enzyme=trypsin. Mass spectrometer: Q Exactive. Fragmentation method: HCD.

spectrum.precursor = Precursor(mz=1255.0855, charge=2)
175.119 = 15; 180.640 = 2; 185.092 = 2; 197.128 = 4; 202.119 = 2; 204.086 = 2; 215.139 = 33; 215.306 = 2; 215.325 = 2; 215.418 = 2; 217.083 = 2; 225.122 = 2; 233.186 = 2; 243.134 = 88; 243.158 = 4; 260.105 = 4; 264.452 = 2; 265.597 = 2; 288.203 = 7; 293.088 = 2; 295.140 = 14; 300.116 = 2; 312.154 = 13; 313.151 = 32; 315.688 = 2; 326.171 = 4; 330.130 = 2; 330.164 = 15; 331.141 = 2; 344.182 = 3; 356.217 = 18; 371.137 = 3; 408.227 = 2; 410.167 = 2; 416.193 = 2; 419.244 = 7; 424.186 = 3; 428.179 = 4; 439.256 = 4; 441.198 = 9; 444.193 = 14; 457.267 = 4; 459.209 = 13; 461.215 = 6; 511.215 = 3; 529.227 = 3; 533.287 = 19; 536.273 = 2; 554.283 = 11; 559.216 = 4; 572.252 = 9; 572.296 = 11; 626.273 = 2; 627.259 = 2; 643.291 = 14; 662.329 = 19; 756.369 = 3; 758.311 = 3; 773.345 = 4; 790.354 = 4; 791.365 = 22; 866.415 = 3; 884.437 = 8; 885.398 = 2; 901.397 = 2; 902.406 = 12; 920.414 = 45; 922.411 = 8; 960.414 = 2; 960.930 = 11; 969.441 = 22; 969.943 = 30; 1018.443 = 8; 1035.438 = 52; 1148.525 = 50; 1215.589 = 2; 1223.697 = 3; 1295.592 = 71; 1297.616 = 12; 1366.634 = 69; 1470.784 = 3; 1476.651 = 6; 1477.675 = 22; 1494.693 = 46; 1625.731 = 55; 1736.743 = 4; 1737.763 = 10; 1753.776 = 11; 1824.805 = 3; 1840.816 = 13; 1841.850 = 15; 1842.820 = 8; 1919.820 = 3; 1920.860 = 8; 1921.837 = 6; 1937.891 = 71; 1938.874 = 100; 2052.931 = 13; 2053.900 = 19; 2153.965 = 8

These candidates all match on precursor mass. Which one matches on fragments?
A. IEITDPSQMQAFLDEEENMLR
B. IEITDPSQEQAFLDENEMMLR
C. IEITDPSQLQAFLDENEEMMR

Chosen: A (IEITDPSQMQAFLDEEENMLR). The counts of b and y ions that match are 24 for A, 18 for B and 14 for C.

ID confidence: near certain
Peaks accounted for:
175.119: y1
185.092: int(PS)
215.139: a2
217.083: int(TD)
225.122: b2-H2O
243.134: b2
260.105: int(QM)
288.203: y2
295.140: int(PSQ-H2O)
312.154: int(ITD-H2O)
313.151: int(PSQ)
326.171: int(EIT-H2O)
330.164: int(ITD)
331.141: int(MQA)
344.182: int(EIT)
356.217: b3
419.244: y3
428.179: int(DPSQ)
439.256: b4-H2O
444.193: int(PSQM)
457.267: b4
459.209: int(EITD)
533.287: y4
554.283: b5-H2O
572.252: int(PSQMQ)
572.296: b5
643.291: int(PSQMQA)
662.329: y5
756.369: b7
791.365: y6
884.437: b8
902.406: y7-H2O
920.414: y7
960.930: y16-NH3++
969.441: y16++
969.943: y16++ iso1
1018.443: y17-NH3++
1035.438: y8
1148.525: y9
1295.592: y10
1366.634: y11
1477.675: y12-NH3
1494.693: y12
1625.731: y13
1753.776: y14
1840.816: y15
1920.860: y16-NH3
1937.891: y16
2153.965: y18